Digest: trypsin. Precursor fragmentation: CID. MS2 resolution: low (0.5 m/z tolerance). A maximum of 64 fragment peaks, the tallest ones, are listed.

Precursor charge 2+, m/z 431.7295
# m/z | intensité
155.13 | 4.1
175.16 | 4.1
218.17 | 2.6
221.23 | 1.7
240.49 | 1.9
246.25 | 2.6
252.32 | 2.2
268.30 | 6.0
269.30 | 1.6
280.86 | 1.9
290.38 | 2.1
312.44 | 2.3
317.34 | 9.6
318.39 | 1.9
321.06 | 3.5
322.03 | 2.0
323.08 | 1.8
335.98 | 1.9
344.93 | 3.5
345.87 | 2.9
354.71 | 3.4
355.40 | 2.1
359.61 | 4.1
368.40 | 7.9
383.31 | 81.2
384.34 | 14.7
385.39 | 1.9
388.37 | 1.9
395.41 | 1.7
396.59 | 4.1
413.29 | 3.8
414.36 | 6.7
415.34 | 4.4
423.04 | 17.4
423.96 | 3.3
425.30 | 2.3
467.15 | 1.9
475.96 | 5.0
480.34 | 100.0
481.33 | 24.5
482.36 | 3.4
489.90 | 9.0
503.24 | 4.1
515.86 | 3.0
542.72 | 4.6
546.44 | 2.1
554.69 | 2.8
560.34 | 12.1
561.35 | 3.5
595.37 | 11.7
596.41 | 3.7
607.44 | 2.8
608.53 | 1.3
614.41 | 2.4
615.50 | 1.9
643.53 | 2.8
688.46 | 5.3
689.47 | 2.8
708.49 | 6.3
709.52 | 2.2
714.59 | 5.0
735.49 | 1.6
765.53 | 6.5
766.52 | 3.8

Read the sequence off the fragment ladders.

The 2+ precursor ion, m/z 431.7295, has neutral mass 861.444 Da.

y ladder, starting at 19.018 for water plus a proton, read from the C-terminus:
y1 175.16: +156.14 = R
y ion 480.34: +305.18 = a stretch that the mass alone does not identify
y ion 595.37: +115.03 = D
y ion 708.49: +113.12 = L/I
y ion 765.53: +57.04 = G
Step from the final y ion to the whole peptide (MH+): 96.92 = P

b ladder as read from the N-terminus, with a proton (1.007) as the base:
b2 155.13: +154.12 = a gap that fits G + P (order open)
b3 268.30: +113.17 = L/I
b ion 688.46: +420.16 = a stretch that the mass alone does not identify
Taking water and the last b ion from MH+ leaves 155.98 = R

That gives PGLD[305.18]R; these steps do not settle the rest. I and L are not distinguished.

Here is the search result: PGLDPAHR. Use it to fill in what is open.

- PAH: calculated 305.149, observed 305.18
Total: 861.446 Da calculated, 861.444 Da from the precursor.

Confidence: almost certain, 99%
Peaks accounted for:
155.13 b2
175.16 y1
268.30 b3
383.31 y3 or b4
423.04 precursor-18(2+)
480.34 y4
481.33 y4 isotope
595.37 y5
596.41 y5 isotope
688.46 b7
689.47 b7 isotope
708.49 y6
709.52 y6 isotope
765.53 y7
766.52 y7 isotope